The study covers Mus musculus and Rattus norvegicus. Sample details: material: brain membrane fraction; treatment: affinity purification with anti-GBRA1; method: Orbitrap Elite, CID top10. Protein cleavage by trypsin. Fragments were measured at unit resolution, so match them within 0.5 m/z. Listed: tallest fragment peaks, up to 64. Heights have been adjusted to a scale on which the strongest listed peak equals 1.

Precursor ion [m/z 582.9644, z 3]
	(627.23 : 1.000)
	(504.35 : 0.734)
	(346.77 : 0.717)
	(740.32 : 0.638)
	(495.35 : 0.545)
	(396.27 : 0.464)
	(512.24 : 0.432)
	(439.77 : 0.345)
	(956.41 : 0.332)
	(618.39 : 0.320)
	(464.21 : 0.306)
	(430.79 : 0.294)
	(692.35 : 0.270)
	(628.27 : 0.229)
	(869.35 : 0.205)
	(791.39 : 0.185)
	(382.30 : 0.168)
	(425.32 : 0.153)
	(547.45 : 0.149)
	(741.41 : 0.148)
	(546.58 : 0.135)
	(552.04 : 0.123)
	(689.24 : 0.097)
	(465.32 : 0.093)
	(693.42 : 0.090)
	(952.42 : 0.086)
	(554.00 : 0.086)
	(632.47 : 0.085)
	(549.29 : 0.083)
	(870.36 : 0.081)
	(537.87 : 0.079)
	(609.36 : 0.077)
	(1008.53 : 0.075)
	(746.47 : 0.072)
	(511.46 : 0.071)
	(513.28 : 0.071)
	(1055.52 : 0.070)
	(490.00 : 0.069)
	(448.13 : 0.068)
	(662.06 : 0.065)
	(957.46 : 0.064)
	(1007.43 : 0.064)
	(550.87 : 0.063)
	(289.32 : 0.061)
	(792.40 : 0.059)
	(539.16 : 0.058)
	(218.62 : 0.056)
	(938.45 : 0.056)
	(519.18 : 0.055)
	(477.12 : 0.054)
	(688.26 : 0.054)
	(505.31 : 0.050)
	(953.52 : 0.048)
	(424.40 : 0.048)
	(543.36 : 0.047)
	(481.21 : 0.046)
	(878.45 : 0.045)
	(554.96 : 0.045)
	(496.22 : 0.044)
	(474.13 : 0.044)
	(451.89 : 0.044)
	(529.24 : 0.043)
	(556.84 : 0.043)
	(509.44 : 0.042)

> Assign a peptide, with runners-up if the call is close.
GRIHIDVSELDSYSR
Estimated probability: 99%

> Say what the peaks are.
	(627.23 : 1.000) y5
	(504.35 : 0.734) b9(2+)
	(346.77 : 0.717) b6(2+)
	(740.32 : 0.638) y6
	(495.35 : 0.545) b9-18(2+)
	(396.27 : 0.464) b7(2+)
	(512.24 : 0.432) y4
	(439.77 : 0.345) b8(2+)
	(956.41 : 0.332) y8
	(618.39 : 0.320) b11(2+)
	(464.21 : 0.306) b4
	(430.79 : 0.294) b8-18(2+)
	(692.35 : 0.270) b6
	(628.27 : 0.229) y5 13C
	(869.35 : 0.205) y7
	(791.39 : 0.185) b7
	(382.30 : 0.168) n/a
	(425.32 : 0.153) y3
	(547.45 : 0.149) n/a
	(741.41 : 0.148) y6 13C
	(546.58 : 0.135) n/a
	(552.04 : 0.123) b10-18(2+)
	(689.24 : 0.097) n/a
	(465.32 : 0.093) b4 13C
	(693.42 : 0.090) b6 13C
	(952.42 : 0.086) n/a
	(554.00 : 0.086) n/a
	(632.47 : 0.085) n/a
	(549.29 : 0.083) a5
	(870.36 : 0.081) y7 13C
	(537.87 : 0.079) n/a
	(609.36 : 0.077) n/a
	(1008.53 : 0.075) n/a
	(746.47 : 0.072) n/a
	(511.46 : 0.071) n/a
	(513.28 : 0.071) y4 13C
	(1055.52 : 0.070) y9
	(490.00 : 0.069) n/a
	(448.13 : 0.068) n/a
	(662.06 : 0.065) n/a
	(957.46 : 0.064) y8 13C
	(1007.43 : 0.064) b9
	(550.87 : 0.063) n/a
	(289.32 : 0.061) b5(2+)
	(792.40 : 0.059) b7 13C
	(539.16 : 0.058) n/a
	(218.62 : 0.056) n/a
	(938.45 : 0.056) n/a
	(519.18 : 0.055) n/a
	(477.12 : 0.054) n/a
	(688.26 : 0.054) n/a
	(505.31 : 0.050) n/a
	(953.52 : 0.048) n/a
	(424.40 : 0.048) n/a
	(543.36 : 0.047) n/a
	(481.21 : 0.046) n/a
	(878.45 : 0.045) b8
	(554.96 : 0.045) n/a
	(496.22 : 0.044) n/a
	(474.13 : 0.044) n/a
	(451.89 : 0.044) n/a
	(529.24 : 0.043) n/a
	(556.84 : 0.043) n/a
	(509.44 : 0.042) n/a

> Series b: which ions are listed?
b4, b5, b6, b7, b8, b9 and b11.

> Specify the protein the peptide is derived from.
Gamma-aminobutyric acid receptor subunit gamma-3 (Gabrg3, P27681, Mus musculus), residues 432 to 446; number of other genes with the same peptide: 1.

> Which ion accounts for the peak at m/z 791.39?
The ion at m/z 791.39 is b7, corresponding to the first 7 residues (GRIHIDV), charge 1+.